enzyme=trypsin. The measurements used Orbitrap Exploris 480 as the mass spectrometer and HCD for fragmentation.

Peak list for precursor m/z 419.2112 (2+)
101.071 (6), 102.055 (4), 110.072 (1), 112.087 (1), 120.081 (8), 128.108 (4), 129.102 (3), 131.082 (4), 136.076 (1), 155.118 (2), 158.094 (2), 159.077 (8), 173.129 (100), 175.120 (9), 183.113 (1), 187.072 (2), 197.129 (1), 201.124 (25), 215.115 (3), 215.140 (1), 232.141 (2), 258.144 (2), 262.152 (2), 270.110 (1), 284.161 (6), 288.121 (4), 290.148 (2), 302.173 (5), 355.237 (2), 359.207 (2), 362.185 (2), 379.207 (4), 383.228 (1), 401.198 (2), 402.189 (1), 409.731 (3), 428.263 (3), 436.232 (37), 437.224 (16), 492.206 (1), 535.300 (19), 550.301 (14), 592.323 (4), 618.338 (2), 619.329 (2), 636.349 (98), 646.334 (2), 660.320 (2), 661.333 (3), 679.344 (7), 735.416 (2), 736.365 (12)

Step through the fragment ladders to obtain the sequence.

The neutral mass of the precursor (m/z 419.2112, 2+) is 836.408 Da.

y ladder, read from the C-terminal end, beginning with water plus a proton (19.018):
y1 175.120: +156.102 = R
y2 290.148: +115.028 = D
y4 550.301: +260.153 = a gap that fits F + L/I (order open)
y5 679.344: +129.043 = E
y6 736.365: +57.021 = G
What remains between the final y ion and the whole peptide (MH+)? 101.05 = T

b ladder from the N-terminus, baseline proton = 1.007:
b2 159.077: +158.070 = a gap that fits A + S, or G + T (order open)
b3 288.121: +129.044 = E

These steps get as far as TGE[260.153 Da]DR, leaving the gaps open.

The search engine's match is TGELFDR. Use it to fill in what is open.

- LF: calculated 260.152, observed 260.153
Total: 836.403 Da calculated, 836.408 Da from the precursor.

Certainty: secure, 99%
Assignments: [(550.30, "y(4)"), (736.37, "y(6)"), (175.12, "y(1)"), (159.08, "b(2)"), (120.08, "F immonium"), (679.34, "y(5)"), (288.12, "b(3)"), (131.08, "a(2)"), (102.06, "E immonium"), (661.33, "y(5)-H2O"), (158.09, "y(1)-NH3"), (290.15, "y(2)"), (270.11, "b(3)-H2O"), (112.09, "R-NH3 immonium")]
Looks chimeric with: TVTVGFGR, 2+, precursor 418.74. Ions: b(2) 201.12, y(2) 232.14, b(3) 302.17, y(3) 379.21, y(4) 436.23, y(5) 535.30, y(6) 636.35, y(7) 735.42